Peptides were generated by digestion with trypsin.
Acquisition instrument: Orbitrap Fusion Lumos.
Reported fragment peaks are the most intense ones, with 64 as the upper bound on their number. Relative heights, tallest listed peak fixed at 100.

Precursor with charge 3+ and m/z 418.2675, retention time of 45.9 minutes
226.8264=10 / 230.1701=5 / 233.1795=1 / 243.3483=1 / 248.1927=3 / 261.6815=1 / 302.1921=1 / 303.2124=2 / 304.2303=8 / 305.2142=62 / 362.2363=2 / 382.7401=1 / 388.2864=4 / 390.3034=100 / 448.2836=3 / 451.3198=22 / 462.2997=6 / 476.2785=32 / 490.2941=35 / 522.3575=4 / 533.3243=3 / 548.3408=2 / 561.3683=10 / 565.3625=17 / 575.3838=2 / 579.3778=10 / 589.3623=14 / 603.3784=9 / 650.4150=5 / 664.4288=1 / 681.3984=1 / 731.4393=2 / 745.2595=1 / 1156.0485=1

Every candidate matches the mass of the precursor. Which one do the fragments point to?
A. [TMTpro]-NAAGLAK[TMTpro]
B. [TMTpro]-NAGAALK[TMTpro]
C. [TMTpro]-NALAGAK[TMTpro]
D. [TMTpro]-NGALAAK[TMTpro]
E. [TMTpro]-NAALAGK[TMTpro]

C, [TMTpro]-NALAGAK[TMTpro]. Tally of matched b and y ions: 5 for A, 2 for B, 8 for C, 5 for D and 3 for E.

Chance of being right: 99%
Ions assigned:
mz,ion
261.6815,y2²⁺
305.2142,cleaved tag
451.3198,y1
462.2997,a2
490.2941,b2
522.3575,y2
561.3683,y3-H2O
575.3838,a3
579.3778,y3
603.3784,b3
650.4150,y4
731.4393,b5